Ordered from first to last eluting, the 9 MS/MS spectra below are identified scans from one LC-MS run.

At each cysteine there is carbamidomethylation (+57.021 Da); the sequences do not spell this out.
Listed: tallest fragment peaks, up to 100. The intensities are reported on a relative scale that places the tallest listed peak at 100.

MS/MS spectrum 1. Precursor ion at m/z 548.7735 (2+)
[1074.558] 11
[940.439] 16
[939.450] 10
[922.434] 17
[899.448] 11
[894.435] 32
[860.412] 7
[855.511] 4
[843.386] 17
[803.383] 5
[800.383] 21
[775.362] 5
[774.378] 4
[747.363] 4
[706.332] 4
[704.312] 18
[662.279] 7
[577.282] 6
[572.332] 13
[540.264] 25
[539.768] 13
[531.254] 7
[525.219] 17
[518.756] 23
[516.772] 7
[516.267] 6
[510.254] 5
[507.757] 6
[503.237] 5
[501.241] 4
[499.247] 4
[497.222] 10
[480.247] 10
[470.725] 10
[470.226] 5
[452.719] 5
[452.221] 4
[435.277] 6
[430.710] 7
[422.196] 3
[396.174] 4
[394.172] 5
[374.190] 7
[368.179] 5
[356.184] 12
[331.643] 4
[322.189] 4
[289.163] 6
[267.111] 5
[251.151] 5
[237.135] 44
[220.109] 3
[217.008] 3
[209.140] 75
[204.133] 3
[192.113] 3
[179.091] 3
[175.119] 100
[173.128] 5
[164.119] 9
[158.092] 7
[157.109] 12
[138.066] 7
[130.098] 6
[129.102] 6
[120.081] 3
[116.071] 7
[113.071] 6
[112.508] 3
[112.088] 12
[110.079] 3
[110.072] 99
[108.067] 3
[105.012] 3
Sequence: HVHEHLFR plus a sodium ion in place of a proton (+21.982 Da), site not determined
Posterior probability: 90%
From protein: Alpha-1-antitrypsin homolog (LOC106608112, A0A1S3SAE4)
Residues: 306-313
Interpreted peaks: 175.119: y1, 110.072: immonium H, 209.140: a2, 237.135: b2, 894.435: a7, 540.264: precursor-NH3 2+, 922.434: b7, 525.219: b4, 843.386: y6-NH3, 572.332: y4, 539.768: precursor-H2O 2+, 112.088: immonium R-NH3, 157.109: y1-H2O, 356.184: b3-H2O, 480.247: y7 2+, 497.222: a4, 860.412: y6, 430.710: y6 2+, 662.279: b5, 374.190: b3, 158.092: y1-NH3, 435.277: y3, 452.719: b7-H2O 2+, 251.151: int HL, 775.362: b6, 706.332: y5-NH3, 747.363: a6, 322.189: y2, 331.643: b5 2+, 422.196: y6-NH3 2+, 120.081: immonium F

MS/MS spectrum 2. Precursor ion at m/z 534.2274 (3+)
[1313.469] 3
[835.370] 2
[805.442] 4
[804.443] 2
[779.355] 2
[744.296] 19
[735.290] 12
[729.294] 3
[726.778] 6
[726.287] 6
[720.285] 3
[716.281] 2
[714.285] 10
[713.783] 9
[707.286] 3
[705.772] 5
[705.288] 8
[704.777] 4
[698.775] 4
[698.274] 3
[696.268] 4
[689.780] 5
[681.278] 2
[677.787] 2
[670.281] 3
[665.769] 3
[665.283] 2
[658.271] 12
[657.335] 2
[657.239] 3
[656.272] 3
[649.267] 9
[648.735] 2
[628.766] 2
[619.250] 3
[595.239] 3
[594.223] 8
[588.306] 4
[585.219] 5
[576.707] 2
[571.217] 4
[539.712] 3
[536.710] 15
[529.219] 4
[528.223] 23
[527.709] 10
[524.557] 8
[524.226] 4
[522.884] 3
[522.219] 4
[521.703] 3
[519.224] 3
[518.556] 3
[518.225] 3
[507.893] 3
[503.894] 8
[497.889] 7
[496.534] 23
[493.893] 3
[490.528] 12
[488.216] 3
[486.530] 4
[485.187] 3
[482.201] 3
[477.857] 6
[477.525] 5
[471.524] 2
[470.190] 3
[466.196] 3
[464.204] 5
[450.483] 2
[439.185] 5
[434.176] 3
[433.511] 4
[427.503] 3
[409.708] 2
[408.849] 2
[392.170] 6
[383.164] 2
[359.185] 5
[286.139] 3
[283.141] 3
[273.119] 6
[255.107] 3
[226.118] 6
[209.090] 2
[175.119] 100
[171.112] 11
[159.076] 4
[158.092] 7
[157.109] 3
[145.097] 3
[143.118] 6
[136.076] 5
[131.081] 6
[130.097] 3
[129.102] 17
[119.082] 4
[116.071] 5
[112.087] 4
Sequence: LGDKDAQCSGLQDR with a calcium ion in place of two protons (+37.947 Da); the site is not settled
Posterior probability: 90%
From protein: Leucine-rich repeat-containing protein DDB_G0290503 isoform X1 (LOC106569441, A0ABM3CUI0)
Interpreted peaks: 175.119: y1, 528.223: precursor-H2O 3+, 496.534: y13 3+, 744.296: y13 2+, 735.290: y13-H2O 2+, 658.271: y11 2+, 171.112: b2, 714.285: b13 2+ iso1, 713.783: b13 2+, 649.267: y11-H2O 2+, 594.223: y10 2+, 158.092: y1-NH3, 477.857: y12 3+ iso1, 273.119: y2-NH3, 143.118: a2, 585.219: y10-H2O 2+, 477.525: y12 3+, 439.185: y11 3+, 588.306: y5, 704.777: b13-H2O 2+, 112.087: immonium R-NH3, 157.109: y1-H2O, 286.139: b3, 656.272: b12 2+, 835.370: y7, 657.335: y6-H2O

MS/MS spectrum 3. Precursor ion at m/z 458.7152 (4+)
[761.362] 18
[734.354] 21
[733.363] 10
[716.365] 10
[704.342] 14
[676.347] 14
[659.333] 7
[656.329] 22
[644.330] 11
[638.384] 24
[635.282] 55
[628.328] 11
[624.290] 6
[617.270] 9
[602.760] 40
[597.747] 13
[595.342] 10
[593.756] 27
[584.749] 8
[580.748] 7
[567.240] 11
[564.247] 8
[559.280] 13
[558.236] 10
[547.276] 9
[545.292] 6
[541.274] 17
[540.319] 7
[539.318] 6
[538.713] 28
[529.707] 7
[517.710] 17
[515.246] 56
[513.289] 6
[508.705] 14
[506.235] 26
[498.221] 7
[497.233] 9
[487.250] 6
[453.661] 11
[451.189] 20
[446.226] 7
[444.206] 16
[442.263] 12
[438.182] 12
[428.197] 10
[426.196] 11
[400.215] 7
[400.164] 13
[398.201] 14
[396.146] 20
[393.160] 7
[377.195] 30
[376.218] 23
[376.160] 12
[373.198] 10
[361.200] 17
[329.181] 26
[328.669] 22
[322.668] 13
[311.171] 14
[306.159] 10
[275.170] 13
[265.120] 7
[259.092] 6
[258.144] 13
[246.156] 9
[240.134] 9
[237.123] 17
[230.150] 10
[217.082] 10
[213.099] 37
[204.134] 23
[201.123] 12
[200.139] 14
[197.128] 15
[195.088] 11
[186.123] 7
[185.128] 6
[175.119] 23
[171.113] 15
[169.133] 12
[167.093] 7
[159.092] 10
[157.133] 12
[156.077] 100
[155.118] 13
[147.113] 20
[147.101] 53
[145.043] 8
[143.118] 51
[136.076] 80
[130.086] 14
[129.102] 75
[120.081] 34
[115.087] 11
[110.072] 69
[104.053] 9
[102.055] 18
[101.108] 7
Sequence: KEADAIAVDGGEVYTAGK with a calcium ion in place of two protons (+37.947 Da) (unlocalised)
Posterior probability: 90%
Interpreted peaks: 136.076: immonium Y, 129.102: y1-H2O, 515.246: b5, 602.760: y12 2+, 593.756: y12-H2O 2+, 329.181: b3, 204.134: y2, 376.218: y4, 147.113: y1, 451.189: y9-H2O 2+, 102.055: immonium E, 517.710: y10 2+, 444.206: b4, 130.086: y1-NH3, 508.705: y10-H2O 2+, 311.171: b3-H2O, 275.170: y3, 258.144: b2, 597.747: b12 2+, 567.240: y11 2+, 426.196: b4-H2O, 628.328: b6, 558.236: y11-H2O 2+, 230.150: a2, 306.159: b6-NH3 2+, 497.233: b5-H2O, 240.134: b2-H2O, 101.108: a1, 498.221: b5-NH3, 186.123: y2-H2O, 487.250: a5

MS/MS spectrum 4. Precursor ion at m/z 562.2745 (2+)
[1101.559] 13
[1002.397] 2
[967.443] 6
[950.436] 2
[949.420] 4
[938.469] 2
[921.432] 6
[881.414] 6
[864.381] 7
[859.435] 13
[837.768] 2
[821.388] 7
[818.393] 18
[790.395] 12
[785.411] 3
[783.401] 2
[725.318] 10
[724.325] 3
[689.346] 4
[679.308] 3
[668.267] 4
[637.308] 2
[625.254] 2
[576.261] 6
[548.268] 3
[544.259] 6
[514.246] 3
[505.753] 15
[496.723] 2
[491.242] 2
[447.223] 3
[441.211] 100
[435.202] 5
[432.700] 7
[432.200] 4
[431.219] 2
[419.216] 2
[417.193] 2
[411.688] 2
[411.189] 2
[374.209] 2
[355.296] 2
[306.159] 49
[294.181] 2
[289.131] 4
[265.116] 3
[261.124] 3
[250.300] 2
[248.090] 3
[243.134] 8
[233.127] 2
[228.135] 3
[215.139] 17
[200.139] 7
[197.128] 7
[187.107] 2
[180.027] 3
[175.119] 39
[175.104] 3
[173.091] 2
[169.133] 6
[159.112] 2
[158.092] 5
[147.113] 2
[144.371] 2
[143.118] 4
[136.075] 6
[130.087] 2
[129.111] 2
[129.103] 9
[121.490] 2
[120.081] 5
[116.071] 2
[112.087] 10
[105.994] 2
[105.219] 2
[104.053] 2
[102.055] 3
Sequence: IEPVVEEMR with a sodium ion in place of a proton (+21.982 Da); the site is not settled
Posterior probability: 90%
Interpreted peaks: 441.211: y7 2+, 306.159: y2, 175.119: y1, 818.393: b7, 215.139: a2, 790.395: a7, 112.087: immonium R-NH3, 243.134: b2, 864.381: y7-NH3, 432.700: y7-NH3 2+, 197.128: int PV, 576.261: int PVVE[Cation:Na]E, 169.133: int PV-CO, 881.414: y7, 158.092: y1-NH3, 435.202: y3, 689.346: b6, 668.267: y5-NH3, 289.131: y2-NH3, 447.223: int PVVE[Cation:Na], 102.055: immonium E, 417.193: y3-H2O, 104.053: immonium M, 496.723: y8-H2O 2+

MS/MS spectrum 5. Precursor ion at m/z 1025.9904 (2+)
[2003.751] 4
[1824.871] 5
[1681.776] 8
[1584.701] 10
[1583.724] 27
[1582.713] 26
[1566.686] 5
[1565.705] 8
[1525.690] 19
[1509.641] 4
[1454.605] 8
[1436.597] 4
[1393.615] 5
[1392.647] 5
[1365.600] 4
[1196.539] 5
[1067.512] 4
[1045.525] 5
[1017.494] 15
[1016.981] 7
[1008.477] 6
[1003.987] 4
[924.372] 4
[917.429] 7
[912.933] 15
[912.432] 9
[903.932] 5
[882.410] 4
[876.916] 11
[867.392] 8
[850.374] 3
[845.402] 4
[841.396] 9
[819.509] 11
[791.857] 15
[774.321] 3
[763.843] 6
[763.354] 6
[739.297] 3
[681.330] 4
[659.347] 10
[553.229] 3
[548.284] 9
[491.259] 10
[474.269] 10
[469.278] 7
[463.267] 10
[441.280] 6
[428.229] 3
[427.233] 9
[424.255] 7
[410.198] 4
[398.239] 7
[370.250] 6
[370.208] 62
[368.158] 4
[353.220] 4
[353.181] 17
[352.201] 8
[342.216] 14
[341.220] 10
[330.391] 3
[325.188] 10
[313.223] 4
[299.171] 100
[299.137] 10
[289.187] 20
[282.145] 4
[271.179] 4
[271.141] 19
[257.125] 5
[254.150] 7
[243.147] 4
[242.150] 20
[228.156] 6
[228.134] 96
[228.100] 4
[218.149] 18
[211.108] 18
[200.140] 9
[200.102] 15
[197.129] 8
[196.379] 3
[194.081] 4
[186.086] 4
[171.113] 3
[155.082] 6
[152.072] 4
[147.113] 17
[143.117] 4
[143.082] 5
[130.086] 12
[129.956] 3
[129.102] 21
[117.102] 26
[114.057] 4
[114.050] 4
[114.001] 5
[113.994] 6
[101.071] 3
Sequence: VQAAVGPMTESLGEGQGQAAK and a sodium ion in place of a proton (+21.982 Da), position not fixed by the fragments
Posterior probability: 90%
From protein: Apolipoprotein A-II (apoa2, A0A1S3N7Q2)
Residues: 51-71
Interpreted peaks: 299.171: b3, 228.134: b2, 370.208: b4, 1583.724: y16 iso1, 1582.713: y16, 129.102: y1-H2O, 242.150: int AAV, 289.187: y3, 271.141: int QAA, 1525.690: y15, 218.149: y2, 211.108: b2-NH3, 147.113: y1, 353.181: b4-NH3, 200.102: int QA, 791.857: y16 2+, 912.933: y19 2+ iso1, 342.216: a4, 130.086: y1-NH3, 876.916: y18 2+, 659.347: y7, 325.188: int AVGP, 474.269: y5, 841.396: y17 2+, 912.432: y19 2+, 200.140: a2, 1681.776: y17, 352.201: b4-H2O, 867.392: y9, 469.278: b5, 1016.981: precursor-H2O 2+, 254.150: int VGP, 763.354: y15 2+, 155.082: int GP, 441.280: a5, 1392.647: b14, 1196.539: y12, 143.082: int AA, 257.125: int GQA, 1067.512: y11, 271.179: a3, 186.086: int GQ, 282.145: b3-NH3, 143.117: int AV-CO, 850.374: y9-NH3, 171.113: int AV, 101.071: immonium Q

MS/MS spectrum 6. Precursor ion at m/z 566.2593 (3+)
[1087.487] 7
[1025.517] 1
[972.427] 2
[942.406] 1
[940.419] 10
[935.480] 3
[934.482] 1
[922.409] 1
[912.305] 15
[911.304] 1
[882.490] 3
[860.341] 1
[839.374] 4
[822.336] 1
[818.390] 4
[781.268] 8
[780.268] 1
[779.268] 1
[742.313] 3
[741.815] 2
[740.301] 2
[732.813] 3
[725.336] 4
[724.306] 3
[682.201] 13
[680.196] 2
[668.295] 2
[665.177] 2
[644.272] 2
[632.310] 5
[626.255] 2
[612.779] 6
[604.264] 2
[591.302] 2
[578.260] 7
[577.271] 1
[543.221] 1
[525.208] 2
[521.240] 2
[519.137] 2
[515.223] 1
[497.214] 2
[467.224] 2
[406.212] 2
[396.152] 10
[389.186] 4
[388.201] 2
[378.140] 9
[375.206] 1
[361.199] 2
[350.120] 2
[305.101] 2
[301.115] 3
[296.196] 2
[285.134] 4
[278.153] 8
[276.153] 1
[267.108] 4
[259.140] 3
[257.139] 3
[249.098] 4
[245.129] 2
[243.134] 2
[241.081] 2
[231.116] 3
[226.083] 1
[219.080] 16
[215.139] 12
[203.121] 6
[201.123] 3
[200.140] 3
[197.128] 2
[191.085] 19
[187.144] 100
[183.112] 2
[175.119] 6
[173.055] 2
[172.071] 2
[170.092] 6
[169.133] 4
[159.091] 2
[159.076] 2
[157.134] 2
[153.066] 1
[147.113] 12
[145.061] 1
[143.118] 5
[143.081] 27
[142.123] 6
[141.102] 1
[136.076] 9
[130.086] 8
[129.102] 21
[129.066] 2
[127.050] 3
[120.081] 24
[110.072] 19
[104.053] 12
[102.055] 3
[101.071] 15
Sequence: TIEEHFTNFGN[Deamidated]QMK
Posterior probability: 98%
Modified residues: deamidation on N11
Theoretical neutral mass: 1695.7563 Da
Bond coverage: 11 of 13
From protein: Apolipoprotein C-I (apoc1, A0A1S3N6L4)
Residues: 26-39
Interpreted peaks: 187.144: a2, 120.081: immonium F, 129.102: y1-H2O, 110.072: immonium H, 101.071: immonium Q, 147.113: y1, 215.139: b2, 104.053: immonium M, 396.152: int EEH, 940.419: y8, 378.140: int EEH-H2O, 130.086: y1-NH3, 278.153: y2, 1087.487: y9, 578.260: y5, 612.779: y10 2+, 839.374: y7, 725.336: y6, 285.134: int HF, 249.098: int EH-H2O, 267.108: int EH, 389.186: y3-NH3, 732.813: y12-H2O 2+, 301.115: int GN[Deamidated]Q, 257.139: int HF-CO, 102.055: immonium E, 742.313: y12 2+ iso1, 243.134: int IE, 388.201: y3-H2O, 521.240: y4, 173.055: int GN[Deamidated], 406.212: y3, 604.264: y10-NH3 2+, 741.815: y12 2+, 197.128: b2-H2O, 668.295: y11-H2O 2+, 145.061: int GN[Deamidated]-CO, 515.223: int EHFT, 543.221: int EEHF, 922.409: y8-H2O

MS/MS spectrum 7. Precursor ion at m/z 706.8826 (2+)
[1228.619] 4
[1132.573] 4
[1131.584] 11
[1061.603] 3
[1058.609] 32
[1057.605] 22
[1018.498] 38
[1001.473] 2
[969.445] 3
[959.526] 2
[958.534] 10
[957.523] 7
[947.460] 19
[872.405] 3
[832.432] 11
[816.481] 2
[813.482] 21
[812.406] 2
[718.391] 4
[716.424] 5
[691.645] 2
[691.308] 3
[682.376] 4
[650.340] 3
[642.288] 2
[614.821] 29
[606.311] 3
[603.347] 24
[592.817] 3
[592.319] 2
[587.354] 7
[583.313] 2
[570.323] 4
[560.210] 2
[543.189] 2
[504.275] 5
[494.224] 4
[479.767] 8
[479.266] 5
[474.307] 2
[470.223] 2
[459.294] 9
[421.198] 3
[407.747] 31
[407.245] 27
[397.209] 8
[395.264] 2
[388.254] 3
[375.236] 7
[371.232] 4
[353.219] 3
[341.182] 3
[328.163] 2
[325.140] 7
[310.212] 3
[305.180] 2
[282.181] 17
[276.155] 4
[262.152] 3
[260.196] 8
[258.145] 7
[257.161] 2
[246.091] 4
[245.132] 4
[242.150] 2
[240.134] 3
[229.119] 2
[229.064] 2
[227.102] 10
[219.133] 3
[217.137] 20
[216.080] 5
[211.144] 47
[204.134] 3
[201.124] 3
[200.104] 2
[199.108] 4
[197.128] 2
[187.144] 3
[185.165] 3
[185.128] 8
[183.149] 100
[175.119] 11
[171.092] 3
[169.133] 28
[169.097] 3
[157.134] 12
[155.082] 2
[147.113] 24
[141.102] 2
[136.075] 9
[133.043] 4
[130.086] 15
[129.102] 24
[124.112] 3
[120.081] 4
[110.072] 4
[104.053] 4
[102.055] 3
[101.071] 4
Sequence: LAPLADNMQAQLK
Posterior probability: 99%
Modified residues: none
Theoretical neutral mass: 1411.7493 Da
Bond coverage: 12 of 12
Interpreted peaks: 1018.498: y9, 614.821: y11 2+, 129.102: y1-H2O, 147.113: y1, 947.460: y8, 282.181: b3, 130.086: y1-NH3, 157.134: a2, 1131.584: y10, 832.432: y7, 459.294: y4, 260.196: y2, 185.128: b2, 397.209: int PLAD, 587.354: y5, 104.053: immonium M, 101.071: immonium Q, 371.232: y3-NH3, 718.391: y6, 570.323: y5-NH3, 388.254: y3, 353.219: int APLA, 650.340: y12 2+, 606.311: y11-NH3 2+, 642.288: int PLADNM, 395.264: b4, 1001.473: y9-NH3, 328.163: int QAQ

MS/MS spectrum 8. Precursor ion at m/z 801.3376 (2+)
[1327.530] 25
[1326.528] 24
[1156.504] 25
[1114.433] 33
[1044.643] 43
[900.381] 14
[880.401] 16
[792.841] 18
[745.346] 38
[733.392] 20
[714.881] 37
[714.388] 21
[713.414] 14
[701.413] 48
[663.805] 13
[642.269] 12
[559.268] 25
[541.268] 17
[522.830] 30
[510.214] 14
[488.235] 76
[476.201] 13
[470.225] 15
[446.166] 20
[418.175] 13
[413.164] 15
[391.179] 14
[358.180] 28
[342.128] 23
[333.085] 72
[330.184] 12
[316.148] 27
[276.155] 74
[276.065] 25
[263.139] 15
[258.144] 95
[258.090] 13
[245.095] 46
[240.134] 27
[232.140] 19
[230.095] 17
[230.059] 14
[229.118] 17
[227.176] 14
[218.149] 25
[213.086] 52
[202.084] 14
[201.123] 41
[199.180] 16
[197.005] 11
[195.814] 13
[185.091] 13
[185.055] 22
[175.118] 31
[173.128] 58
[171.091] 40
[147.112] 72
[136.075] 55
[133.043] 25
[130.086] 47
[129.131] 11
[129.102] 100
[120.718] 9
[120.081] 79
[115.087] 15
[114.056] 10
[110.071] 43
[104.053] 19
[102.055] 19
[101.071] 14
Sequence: CDGIEFDAIAPDEK + a sodium ion in place of a proton (+21.982 Da) (site open)
Posterior probability: 90%
From protein: Hemopexin (hpxb, A0A1S3MVQ2)
Residues: 48-61
Interpreted peaks: 129.102: y1-H2O, 258.144: y2-H2O, 120.081: immonium F, 488.235: y4, 276.155: y2, 147.112: y1, 333.085: b3, 130.086: y1-NH3, 1114.433: b10, 1156.504: y10, 1327.530: b12 iso1, 276.065: b2, 559.268: y5, 133.043: a1, 1326.528: b12, 342.128: int PDE, 446.166: b4, 102.055: immonium E, 792.841: precursor-NH3 2+, 541.268: y5-H2O, 880.401: y8, 470.225: y4-H2O, 413.164: int APDE, 391.179: y3, 418.175: a4, 663.805: y12 2+

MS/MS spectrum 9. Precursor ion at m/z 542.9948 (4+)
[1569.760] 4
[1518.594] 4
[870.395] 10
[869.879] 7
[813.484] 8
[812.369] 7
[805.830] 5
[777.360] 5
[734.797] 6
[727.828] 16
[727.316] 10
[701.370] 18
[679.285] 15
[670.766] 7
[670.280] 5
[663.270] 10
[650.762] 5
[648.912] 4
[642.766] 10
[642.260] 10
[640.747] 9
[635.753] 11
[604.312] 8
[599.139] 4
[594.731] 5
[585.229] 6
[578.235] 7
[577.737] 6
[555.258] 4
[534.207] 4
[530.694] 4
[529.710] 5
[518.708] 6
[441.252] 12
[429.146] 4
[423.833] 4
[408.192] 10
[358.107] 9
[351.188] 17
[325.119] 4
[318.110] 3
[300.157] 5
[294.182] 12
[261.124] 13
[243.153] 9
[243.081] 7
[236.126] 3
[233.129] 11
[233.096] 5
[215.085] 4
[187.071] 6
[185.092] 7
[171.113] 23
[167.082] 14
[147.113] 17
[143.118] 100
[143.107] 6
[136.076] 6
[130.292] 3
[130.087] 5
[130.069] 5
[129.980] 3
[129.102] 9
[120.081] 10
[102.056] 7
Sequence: GLEMDAVAVTEEGQPYFFK with a potassium ion in place of a proton (+37.956 Da); the site is not settled
Posterior probability: 90%
From protein: Hemopexin (hpxa, A0A1S3PQV6)
Residues: 54-72
Interpreted peaks: 143.118: a2, 171.113: b2, 701.370: y5, 147.113: y1, 351.188: y5 2+, 261.124: int PY, 441.252: y3, 294.182: y2, 233.129: int PY-CO, 642.766: y10 2+ iso1, 408.192: int PYF, 642.260: y10 2+, 120.081: immonium F, 727.316: y12 2+, 129.102: y1-H2O, 604.312: y4, 102.056: immonium E, 869.879: y15 2+, 812.369: y14 2+, 187.071: int DA, 136.076: immonium Y, 300.157: b3, 130.087: y1-NH3, 555.258: int PYFF, 318.110: int MDA

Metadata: The sample originates from Salmo salar. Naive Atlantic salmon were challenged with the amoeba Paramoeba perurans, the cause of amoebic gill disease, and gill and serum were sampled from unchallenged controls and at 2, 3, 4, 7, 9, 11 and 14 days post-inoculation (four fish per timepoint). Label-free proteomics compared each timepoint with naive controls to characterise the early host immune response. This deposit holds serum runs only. Sample details: material: blood serum. The protein sample was treated with trypsin for digestion. Data were collected with HCD fragmentation on Q Exactive.